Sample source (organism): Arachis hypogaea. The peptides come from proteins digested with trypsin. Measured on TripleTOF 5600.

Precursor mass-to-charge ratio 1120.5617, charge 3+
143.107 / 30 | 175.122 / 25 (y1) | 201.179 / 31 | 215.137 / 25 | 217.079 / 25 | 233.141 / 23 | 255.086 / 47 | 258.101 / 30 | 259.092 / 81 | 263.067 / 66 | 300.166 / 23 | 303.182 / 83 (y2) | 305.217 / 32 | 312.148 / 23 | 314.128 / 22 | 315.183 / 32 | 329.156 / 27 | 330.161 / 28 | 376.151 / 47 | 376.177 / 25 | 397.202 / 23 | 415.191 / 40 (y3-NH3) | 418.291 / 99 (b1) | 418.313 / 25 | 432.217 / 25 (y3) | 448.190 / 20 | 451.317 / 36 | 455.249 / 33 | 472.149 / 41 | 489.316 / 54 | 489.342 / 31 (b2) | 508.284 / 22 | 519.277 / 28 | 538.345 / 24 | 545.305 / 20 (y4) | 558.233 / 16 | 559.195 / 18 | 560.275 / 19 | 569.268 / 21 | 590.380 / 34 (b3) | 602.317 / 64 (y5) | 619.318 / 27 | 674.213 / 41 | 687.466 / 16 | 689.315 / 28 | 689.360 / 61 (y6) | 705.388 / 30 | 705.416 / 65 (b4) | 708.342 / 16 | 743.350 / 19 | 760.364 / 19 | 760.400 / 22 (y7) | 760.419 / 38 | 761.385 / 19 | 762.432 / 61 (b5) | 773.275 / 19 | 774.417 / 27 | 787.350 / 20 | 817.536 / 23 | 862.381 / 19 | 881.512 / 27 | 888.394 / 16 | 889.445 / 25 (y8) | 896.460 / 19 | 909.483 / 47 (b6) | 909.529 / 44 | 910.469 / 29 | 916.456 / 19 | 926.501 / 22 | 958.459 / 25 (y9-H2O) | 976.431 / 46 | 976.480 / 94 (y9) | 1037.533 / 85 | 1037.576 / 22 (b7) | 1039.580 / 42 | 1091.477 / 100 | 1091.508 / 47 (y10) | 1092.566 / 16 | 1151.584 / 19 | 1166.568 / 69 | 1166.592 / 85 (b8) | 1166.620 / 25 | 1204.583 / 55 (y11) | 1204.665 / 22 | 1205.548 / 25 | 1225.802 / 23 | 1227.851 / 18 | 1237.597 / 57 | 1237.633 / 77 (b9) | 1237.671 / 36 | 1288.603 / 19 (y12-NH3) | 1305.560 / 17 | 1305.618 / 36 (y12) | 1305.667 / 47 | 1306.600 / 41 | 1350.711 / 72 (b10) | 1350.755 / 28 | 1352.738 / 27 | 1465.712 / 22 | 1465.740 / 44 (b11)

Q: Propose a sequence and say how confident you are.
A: (+304.21)-LATDGFQEAIDM(+15.99)LESLTLDSEASGLEQR
Conf.: near certain, 99%
Could also be: none in contention

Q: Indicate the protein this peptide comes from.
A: RING-type domain-containing protein (Ahy_A10g047055, A0A445B1E6), residues 317 to 344.

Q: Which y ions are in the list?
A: y1, y2, y3, y4, y5, y6, y7, y8, y9, y10, y11 and y12.